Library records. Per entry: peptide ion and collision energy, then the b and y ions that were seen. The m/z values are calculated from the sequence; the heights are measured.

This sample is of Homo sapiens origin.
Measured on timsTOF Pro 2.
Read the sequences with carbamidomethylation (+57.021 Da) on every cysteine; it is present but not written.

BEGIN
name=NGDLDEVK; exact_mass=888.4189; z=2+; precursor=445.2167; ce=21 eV
   ProductMz       height   annotation
--------------------------------------
     246.181        0.779          y2+
     375.224        0.970          y3+
     490.251        1.000          y4+
     603.335        0.482          y5+
     718.362        0.542          y6+
     775.383        0.699          y7+
END

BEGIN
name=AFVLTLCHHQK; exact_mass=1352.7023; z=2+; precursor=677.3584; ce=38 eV
   ProductMz       height   annotation
--------------------------------------
     318.181        0.846          b3+
     412.230        0.618          y3+
     431.265        0.618          b4+
     549.289        0.706          y4+
     709.320        0.868          y5+
     822.404        0.463          y6+
     923.452        0.360          y7+
    1036.536        0.154          y8+
    1135.604        1.000          y9+
END

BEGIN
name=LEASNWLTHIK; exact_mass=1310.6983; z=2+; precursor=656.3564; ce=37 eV
   ProductMz       height   annotation
--------------------------------------
     260.197        1.000          y2+
     314.171        0.945          b3+
     401.203        0.823          b4+
     498.303        0.683          y4+
     797.467        0.780          y6+
     911.510        0.396          y7+
    1069.579        0.488          y9+
END

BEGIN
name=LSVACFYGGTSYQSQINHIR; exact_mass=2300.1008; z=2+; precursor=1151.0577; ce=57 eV
   ProductMz       height   annotation
--------------------------------------
     539.305        0.737          y4+
     652.389        0.970          y5+
     678.328        1.000          b6+
     780.448        0.576          y6+
     841.391        0.455          b7+
     867.480        0.697          y7+
     995.538        0.505          y8+
    1056.482        0.596         b10+
    1245.633        0.606         y10+
    1306.577        0.404         b12+
    1403.703        0.586         y12+
    1460.724        0.091         y13+
END

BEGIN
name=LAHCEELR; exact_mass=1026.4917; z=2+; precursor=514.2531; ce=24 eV
   ProductMz       height   annotation
--------------------------------------
     288.203        0.869          y2+
     322.187        0.598          b3+
     546.288        0.437          y4+
     706.319        1.000          y5+
     740.303        0.476          b6+
     843.378        0.402          y6+
     853.387        0.467          b7+
     914.415        0.463          y7+
END

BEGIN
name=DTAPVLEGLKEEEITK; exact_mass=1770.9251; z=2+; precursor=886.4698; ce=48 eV
   ProductMz       height   annotation
--------------------------------------
     248.160        0.465          y2+
     361.245        0.349          y3+
     385.172        0.433          b4+
     484.240        0.484          b5+
     490.287        0.544          y4+
     597.324        0.419          b6+
     619.330        0.507          y5+
     726.367        0.582          b7+
     748.372        0.535          y6+
     876.467        1.000          y7+
     896.472        0.335          b9+
     989.551        0.651          y8+
    1046.573        0.488          y9+
    1175.615        0.288         y10+
    1288.699        0.214         y11+
    1387.768        0.326         y12+
    1411.695        0.102         b13+
    1484.821        0.419         y13+
    1524.779        0.265         b14+
END

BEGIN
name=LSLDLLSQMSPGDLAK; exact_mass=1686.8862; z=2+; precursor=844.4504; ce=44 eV
   ProductMz       height   annotation
--------------------------------------
     201.123        0.135          b2+
     314.207        0.191          b3+
     331.234        0.018          y3+
     429.234        0.439          b4+
     446.261        0.184          y4+
     503.282        0.227          y5+
     542.318        0.749          b5+
     600.335        1.000          y6+
     655.403        0.242          b6+
     687.367        0.650          y7+
     742.435        0.215          b7+
     818.408        0.191          y8+
     870.493        0.172          b8+
     946.466        0.368          y9+
    1001.534        0.132          b9+
    1033.498        0.677         y10+
    1146.582        0.209         y11+
    1259.666        0.155         y12+
    1374.693        0.146         y13+
END

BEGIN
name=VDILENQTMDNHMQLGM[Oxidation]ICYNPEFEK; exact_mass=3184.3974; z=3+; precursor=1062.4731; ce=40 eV
   ProductMz       height   annotation
--------------------------------------
     328.187        0.744          b3+
     441.271        0.895          b4+
     570.313        0.579          b5+
     649.319        0.520          y5+
     673.791        0.553        y10++
     684.356        0.487          b6+
     763.362        0.671          y6+
     835.369        1.000        b14++
     891.911        0.816        b15++
     926.425        0.401          y7+
     993.940        0.744        b17++
    1086.456        0.283          y8+
    1187.502        0.678        y19++
    1373.074        0.480        y22++
END

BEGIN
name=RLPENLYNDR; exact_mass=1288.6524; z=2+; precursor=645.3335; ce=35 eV
   ProductMz       height   annotation
--------------------------------------
     404.189        0.395          y3+
     496.288        0.723          b4+
     610.331        0.586          b5+
     680.336        0.285          y5+
     723.415        1.000          b6+
     794.379        0.551          y6+
     886.478        0.848          b7+
     923.422        0.398          y7+
    1020.474        0.672          y8+
    1115.548        0.465          b9+
    1133.559        0.379          y9+
END

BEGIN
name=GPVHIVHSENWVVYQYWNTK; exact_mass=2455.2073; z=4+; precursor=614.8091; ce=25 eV
   ProductMz       height   annotation
--------------------------------------
     362.203        0.168          y3+
     420.206        0.407         y6++
     501.738        0.959         y7++
     535.773        0.243        b10++
     548.283        0.180          y4+
     551.272        0.326         y8++
     628.812        0.447        b11++
     678.346        1.000        b12++
     711.346        0.387          y5+
     727.881        0.812        b13++
     740.420        0.202          b7+
     809.412        0.148        b14++
     839.405        0.577          y6+
     873.442        0.494        b15++
     954.973        0.332        b16++
    1002.468        0.215          y7+
    1070.538        0.164         b10+
    1101.536        0.117          y8+
END